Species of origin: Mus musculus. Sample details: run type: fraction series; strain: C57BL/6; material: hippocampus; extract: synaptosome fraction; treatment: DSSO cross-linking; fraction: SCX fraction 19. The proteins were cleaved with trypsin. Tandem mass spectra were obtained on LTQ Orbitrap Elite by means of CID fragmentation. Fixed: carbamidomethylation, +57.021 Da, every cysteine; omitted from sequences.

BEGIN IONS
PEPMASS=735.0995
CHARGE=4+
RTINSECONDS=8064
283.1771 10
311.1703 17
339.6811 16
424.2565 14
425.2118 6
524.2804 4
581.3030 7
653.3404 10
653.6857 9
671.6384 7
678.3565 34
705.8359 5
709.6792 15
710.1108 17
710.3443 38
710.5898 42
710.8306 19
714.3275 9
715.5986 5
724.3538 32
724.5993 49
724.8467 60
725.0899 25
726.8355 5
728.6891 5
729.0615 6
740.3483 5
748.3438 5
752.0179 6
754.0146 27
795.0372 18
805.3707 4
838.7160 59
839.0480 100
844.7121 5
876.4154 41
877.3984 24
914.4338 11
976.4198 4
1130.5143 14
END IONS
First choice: (+43.01)-GPILMELQTYRYHGHSMSDPGVSYR, very low, 35% or another sequence or form, moderate, 65%
Observed mass: 2936.369 Da
Annotation: {"y3": 425.21, "y4": 524.28, "y5": 581.30, "y6": 678.36, "y6++": 339.68, "y17+++": 671.64, "y18+++": 714.33, "y19+++": 752.02, "y20+++": 795.04, "y21+++": 838.72, "y22+++": 876.42, "b3": 311.17, "b4": 424.26, "b19++": 1130.51, "b19+++": 754.01, "b21+++": 805.37, "a3": 283.18, "y21+++ 13C": 839.05}